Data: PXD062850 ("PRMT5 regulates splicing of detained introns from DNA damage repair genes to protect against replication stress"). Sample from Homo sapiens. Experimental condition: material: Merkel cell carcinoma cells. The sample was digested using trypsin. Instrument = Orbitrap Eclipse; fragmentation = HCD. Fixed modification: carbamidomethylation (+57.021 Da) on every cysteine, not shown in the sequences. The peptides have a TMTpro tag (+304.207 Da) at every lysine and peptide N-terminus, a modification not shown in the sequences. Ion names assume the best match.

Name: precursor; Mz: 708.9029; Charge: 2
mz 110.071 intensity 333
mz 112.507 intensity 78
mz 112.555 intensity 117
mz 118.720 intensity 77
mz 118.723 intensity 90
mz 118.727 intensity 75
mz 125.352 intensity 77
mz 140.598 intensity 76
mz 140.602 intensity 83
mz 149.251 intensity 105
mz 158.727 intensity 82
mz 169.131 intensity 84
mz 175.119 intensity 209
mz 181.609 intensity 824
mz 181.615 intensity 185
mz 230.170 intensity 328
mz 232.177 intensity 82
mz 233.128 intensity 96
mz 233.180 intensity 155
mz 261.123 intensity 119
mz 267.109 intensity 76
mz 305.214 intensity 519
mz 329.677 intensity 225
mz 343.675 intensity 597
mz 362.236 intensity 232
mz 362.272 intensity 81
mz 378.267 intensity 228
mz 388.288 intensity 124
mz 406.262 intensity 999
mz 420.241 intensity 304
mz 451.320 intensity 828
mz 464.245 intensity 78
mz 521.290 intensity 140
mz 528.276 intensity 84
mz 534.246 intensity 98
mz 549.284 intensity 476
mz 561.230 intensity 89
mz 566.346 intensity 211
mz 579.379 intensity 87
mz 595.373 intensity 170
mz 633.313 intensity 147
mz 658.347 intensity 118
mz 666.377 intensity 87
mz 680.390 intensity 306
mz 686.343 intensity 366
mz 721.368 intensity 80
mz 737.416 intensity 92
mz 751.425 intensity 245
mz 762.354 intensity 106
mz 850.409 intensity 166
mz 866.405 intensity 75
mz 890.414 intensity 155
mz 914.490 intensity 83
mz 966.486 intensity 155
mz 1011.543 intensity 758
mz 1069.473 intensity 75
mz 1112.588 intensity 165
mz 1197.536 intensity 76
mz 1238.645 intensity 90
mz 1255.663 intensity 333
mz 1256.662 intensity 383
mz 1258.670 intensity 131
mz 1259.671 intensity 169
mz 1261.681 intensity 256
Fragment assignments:
m/z 451.32: y1 +K
m/z 566.35: y2 +D
m/z 680.39: y3 +N
m/z 751.43: y4 +A
m/z 914.49: y5 +Y
m/z 1011.54: y6 +P
m/z 406.26: b1 +T
m/z 666.38: b3 +PY
m/z 737.42: b4 +A
m/z 966.49: b6 +ND
m/z 378.27: a1
m/z 561.23: int(PYAND)
m/z 305.21: tag ion
Suggested sequence: TPYANDK (prob. 99%)
Modifications: only the fixed ones; Formula: C51[13C]14H103N11[15N]4O19; Cleavages seen: 6 of 6; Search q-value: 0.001; Protein: Advillin (AVIL, O75366); Protein positions: 599-605; Taxon: Homo sapiens; Observed mass: 1415.791 Da